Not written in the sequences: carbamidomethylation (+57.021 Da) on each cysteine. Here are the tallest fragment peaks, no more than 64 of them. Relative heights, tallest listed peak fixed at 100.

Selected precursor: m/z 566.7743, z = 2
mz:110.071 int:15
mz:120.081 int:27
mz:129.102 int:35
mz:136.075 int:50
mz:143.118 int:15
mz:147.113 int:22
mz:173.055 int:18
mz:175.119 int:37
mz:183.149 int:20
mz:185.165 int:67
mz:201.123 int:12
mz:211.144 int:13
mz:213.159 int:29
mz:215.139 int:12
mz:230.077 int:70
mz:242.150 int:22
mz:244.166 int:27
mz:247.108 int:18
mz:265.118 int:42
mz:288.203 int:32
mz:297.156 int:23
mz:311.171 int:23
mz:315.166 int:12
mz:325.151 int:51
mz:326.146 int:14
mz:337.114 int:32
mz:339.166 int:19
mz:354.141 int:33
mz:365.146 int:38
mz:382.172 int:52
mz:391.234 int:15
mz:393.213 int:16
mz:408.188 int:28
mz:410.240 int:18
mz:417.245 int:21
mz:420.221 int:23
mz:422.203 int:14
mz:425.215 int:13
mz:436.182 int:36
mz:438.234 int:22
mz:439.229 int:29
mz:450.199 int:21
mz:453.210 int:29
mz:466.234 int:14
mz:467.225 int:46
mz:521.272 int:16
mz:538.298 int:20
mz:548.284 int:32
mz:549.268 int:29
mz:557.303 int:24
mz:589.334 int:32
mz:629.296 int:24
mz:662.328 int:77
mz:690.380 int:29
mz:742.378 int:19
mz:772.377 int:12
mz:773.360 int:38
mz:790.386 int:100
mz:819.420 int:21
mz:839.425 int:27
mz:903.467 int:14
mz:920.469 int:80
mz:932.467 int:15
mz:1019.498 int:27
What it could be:
1. DGGLQNMEIR	high, 99%
Mods: none
Intensity explained: 29%
Bond coverage: 8 of 9
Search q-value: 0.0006
Neutral mass: 1131.534 Da
Order not shown by the fragments: D1-G2
Fragment annotation: 173.055 is b2 | 175.119 is y1 | 230.077 is b3 | 288.203 is y2 | 325.151 is b4-H2O | 417.245 is y3 | 453.210 is b5-H2O | 548.284 is y4 | 662.328 is y5 | 772.377 is y6-H2O | 773.360 is y6-NH3 | 790.386 is y6 | 903.467 is y7

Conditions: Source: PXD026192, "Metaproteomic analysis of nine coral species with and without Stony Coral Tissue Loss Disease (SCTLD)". Experimental condition: organism: Dichocoenia stokesii; material: coral nubbin (tissue with skeleton). Enzyme: trypsin. The mass spectrometer used for acquisition was Orbitrap Fusion Lumos.